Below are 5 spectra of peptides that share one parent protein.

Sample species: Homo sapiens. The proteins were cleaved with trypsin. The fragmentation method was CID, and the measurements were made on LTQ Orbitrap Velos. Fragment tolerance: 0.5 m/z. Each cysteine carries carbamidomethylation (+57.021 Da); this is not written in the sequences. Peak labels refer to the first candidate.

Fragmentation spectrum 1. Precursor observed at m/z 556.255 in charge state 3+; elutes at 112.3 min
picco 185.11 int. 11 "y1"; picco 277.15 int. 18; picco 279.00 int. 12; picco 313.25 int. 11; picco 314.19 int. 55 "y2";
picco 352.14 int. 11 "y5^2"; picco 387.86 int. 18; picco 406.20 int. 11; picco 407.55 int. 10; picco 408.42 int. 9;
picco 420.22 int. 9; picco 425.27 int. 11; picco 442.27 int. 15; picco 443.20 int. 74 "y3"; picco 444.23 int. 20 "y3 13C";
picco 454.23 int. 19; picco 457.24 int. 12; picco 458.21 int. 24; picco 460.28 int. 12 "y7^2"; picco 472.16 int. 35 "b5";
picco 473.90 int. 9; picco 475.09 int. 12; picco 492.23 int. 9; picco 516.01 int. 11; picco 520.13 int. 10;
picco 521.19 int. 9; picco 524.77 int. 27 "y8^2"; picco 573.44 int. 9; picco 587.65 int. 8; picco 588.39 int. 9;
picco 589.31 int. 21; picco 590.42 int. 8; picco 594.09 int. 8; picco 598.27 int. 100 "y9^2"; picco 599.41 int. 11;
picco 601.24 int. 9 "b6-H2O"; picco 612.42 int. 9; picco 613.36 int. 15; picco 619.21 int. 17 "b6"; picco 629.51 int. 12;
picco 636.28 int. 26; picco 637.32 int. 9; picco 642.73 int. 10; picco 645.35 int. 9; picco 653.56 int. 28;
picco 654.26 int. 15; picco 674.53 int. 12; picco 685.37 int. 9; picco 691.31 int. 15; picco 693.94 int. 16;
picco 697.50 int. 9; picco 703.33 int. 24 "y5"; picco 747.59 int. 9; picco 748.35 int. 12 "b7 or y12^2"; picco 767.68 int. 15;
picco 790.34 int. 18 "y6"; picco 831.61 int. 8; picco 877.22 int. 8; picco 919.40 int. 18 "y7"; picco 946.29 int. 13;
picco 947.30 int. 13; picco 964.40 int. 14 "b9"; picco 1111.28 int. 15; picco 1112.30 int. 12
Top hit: GDEGIFEESFIEER(+10)
Assignment confidence: very high

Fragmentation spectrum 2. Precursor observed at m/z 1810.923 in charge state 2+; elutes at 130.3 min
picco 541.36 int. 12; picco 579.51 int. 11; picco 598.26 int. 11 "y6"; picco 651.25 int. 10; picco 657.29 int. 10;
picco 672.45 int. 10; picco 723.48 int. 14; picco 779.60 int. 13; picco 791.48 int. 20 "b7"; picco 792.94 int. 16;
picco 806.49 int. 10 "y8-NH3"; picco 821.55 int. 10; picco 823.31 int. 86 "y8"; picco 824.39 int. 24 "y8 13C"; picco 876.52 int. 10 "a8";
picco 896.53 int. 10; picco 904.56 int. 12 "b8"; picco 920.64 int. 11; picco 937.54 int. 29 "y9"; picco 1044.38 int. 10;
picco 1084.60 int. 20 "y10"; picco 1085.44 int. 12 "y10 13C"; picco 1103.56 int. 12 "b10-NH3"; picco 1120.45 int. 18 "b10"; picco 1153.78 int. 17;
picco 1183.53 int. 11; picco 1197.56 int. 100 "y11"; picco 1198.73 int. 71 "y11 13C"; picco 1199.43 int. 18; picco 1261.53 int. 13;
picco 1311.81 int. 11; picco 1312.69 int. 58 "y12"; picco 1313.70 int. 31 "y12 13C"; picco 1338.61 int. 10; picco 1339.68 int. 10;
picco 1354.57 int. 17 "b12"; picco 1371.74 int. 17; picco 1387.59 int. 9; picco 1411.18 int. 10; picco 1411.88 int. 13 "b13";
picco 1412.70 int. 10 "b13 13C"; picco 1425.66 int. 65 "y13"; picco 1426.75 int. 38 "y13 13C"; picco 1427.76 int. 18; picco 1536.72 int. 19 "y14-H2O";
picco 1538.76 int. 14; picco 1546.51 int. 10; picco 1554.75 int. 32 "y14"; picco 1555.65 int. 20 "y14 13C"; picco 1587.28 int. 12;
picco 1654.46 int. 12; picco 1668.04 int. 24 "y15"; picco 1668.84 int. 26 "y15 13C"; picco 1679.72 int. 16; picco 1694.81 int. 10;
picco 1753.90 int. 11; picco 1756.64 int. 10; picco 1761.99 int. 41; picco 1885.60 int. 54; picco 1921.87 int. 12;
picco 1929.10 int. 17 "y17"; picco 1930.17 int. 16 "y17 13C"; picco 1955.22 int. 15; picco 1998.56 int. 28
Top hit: LNSK(+8)PQDLTDAYGPPSNFLEIDIFNPQTVGVGR(+10)
Assignment confidence: very high

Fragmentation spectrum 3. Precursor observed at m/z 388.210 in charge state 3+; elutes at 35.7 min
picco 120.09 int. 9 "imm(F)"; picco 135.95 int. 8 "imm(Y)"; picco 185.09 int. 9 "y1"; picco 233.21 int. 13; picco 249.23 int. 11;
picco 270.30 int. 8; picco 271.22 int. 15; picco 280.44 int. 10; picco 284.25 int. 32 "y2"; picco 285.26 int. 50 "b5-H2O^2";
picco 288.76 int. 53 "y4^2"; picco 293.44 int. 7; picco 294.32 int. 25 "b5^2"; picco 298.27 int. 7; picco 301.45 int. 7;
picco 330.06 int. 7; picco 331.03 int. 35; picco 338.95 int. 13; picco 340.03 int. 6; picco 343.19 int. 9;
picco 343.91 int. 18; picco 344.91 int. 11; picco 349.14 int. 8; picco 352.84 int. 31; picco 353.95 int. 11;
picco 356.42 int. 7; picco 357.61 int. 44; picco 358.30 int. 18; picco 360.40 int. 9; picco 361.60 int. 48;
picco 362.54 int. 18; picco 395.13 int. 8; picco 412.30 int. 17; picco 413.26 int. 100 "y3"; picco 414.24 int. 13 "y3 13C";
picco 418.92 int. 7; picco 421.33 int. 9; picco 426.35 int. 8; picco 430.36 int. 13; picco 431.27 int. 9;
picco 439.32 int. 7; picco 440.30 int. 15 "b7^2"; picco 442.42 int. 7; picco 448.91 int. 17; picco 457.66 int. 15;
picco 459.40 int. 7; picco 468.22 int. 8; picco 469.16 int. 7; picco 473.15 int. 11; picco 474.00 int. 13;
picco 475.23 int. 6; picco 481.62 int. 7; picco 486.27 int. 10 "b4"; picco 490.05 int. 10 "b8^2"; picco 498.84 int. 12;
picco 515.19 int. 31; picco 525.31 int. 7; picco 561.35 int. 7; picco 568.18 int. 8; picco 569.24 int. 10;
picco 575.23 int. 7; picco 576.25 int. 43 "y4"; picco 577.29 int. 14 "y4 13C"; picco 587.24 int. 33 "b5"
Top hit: AR(+10)FTTYEVR(+10)
Assignment confidence: very high

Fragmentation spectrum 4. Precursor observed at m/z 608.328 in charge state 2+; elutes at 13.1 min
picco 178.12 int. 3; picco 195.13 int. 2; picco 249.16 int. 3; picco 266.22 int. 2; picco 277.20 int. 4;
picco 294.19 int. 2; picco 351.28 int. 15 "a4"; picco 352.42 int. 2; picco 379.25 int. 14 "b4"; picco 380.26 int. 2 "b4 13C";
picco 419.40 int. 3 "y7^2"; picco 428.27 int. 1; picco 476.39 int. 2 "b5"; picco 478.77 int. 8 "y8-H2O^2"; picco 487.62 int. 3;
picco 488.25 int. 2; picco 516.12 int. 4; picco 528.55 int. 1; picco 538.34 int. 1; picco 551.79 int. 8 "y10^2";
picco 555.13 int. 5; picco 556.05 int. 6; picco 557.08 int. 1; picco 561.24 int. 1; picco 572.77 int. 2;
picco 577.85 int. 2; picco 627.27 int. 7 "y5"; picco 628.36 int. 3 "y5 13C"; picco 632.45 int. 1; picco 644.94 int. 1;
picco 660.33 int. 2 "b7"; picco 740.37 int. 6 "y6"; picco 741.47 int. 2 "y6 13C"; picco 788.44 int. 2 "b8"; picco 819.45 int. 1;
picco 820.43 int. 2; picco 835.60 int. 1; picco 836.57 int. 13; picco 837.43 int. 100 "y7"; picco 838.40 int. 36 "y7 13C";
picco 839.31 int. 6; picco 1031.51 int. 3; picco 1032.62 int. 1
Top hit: IAGHPLAQNER(+10)
Assignment confidence: very high

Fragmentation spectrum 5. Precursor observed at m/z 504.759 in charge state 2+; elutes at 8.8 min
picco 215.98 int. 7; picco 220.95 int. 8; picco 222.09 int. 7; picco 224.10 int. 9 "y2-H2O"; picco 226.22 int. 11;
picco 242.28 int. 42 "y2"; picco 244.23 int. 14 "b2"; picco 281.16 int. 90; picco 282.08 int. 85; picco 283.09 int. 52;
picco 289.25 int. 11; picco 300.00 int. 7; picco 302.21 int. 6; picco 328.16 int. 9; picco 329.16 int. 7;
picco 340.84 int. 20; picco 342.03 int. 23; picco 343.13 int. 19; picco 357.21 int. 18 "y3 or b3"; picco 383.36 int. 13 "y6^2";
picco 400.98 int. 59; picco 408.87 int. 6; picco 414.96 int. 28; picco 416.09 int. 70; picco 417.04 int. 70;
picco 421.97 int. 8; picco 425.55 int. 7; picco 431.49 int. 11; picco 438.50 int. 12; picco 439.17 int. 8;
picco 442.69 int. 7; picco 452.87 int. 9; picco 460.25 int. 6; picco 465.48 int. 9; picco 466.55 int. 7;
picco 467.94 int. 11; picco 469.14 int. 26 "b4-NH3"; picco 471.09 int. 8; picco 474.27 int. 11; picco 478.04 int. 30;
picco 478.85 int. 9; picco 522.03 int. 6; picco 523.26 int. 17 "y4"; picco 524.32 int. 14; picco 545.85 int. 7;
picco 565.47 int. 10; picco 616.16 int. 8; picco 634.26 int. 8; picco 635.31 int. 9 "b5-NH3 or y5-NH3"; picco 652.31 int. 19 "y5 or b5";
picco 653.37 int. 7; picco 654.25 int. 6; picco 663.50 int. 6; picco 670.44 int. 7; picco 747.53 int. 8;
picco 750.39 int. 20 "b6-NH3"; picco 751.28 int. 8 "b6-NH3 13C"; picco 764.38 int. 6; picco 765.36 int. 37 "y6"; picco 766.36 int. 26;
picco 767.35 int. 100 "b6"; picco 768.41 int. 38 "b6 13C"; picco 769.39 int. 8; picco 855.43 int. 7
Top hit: NELER(+10)DSK(+8)
Assignment confidence: very high

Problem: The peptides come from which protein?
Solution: Sorting nexin-12 (SNX12, Q9UMY4).

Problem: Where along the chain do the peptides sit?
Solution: LNSKPQDLTDAYGPPSNFLEIDIFNPQTVGVGR (12-44), ARFTTYEVR (45-53), NELERDSK (80-87), GDEGIFEESFIEER (106-119), IAGHPLAQNER (130-140).

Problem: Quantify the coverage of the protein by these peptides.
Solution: In residues: 75 of 162, or 46%.